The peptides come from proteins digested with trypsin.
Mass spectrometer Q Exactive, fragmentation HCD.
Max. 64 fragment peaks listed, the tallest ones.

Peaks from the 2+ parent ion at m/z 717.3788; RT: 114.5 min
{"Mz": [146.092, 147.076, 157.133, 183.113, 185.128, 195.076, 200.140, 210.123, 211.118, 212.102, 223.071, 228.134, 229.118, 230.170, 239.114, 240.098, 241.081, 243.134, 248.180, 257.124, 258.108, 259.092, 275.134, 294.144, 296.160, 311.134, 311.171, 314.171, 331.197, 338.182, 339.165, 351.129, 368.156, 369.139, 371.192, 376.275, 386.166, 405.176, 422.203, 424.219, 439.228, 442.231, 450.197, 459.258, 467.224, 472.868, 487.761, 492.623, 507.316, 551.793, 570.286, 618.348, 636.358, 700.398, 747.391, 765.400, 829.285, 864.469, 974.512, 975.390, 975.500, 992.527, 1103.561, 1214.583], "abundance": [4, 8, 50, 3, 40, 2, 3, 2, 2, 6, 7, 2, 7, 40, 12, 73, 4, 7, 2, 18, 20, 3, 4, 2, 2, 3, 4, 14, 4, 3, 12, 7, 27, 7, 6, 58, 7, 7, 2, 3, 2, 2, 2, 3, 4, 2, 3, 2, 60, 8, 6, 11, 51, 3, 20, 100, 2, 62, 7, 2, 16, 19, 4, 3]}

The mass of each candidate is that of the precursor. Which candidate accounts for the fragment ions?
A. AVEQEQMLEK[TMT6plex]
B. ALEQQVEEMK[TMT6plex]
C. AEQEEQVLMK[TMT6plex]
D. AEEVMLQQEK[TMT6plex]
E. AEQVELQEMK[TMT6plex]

B, peptide ALEQQVEEMK[TMT6plex]. Matched b and y ions per candidate: 1 for A, 10 for B, 2 for C, 1 for D and 3 for E.

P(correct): 0.99
Matched peaks: [(765.40, "y4"), (240.10, "int EQ-H2O"), (864.47, "y5"), (507.32, "y2"), (376.28, "y1"), (636.36, "y3"), (157.13, "a2"), (185.13, "b2"), (230.17, "intact tag"), (368.16, "int EQQ-H2O"), (258.11, "int EQ"), (747.39, "y4-H2O"), (992.53, "y6"), (257.12, "int QQ"), (975.50, "y6-NH3"), (314.17, "b3"), (618.35, "y3-H2O"), (551.79, "y7-H2O++"), (386.17, "int EQQ"), (974.51, "y6-H2O"), (229.12, "int VE"), (243.13, "int LE"), (570.29, "b5"), (371.19, "int LEQ"), (241.08, "int EE-H2O"), (1103.56, "y7-NH3"), (487.76, "y6-H2O++"), (200.14, "int QV-CO"), (424.22, "b4-H2O"), (259.09, "int EE"), (228.13, "int QV"), (296.16, "b3-H2O"), (442.23, "b4")]